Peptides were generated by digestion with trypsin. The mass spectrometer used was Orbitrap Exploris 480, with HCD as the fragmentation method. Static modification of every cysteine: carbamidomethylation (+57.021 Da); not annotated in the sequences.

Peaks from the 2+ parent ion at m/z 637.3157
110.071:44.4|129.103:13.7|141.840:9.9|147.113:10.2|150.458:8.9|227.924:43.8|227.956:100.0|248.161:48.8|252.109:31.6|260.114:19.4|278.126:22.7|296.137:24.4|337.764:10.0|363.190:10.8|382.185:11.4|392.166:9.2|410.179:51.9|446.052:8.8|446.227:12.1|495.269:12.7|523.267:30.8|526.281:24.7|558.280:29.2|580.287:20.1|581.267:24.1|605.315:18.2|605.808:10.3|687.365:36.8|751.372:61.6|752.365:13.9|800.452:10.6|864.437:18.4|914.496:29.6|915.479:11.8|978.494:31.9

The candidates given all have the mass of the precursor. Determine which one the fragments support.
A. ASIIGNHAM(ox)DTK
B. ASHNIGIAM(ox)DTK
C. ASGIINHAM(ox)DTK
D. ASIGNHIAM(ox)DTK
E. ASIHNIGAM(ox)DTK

B = ASHNIGIAM(ox)DTK. Count the b and y ions that match: 5 for A, 12 for B, 5 for C, 6 for D and 7 for E.

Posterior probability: 99%
Fragment assignments: imm H at 110.071; y1-H2O at 129.103; y1 at 147.113; y2 at 248.161; HN internal at 252.109; b3-H2O at 278.126; b3 at 296.137; y3 at 363.190; a4 at 382.185; b4-H2O at 392.166; b4 at 410.179; y4-CH4SO at 446.227; a5 at 495.269; b5 at 523.267; y10-CH4SO(2+) at 526.281; y10(2+) at 558.280; b6 at 580.287; y5 at 581.267; prec-CH4SO(2+) at 605.315; y7-CH4SO at 687.365; y7 at 751.372; y8-CH4SO at 800.452; y8 at 864.437; y9-CH4SO at 914.496; y9 at 978.494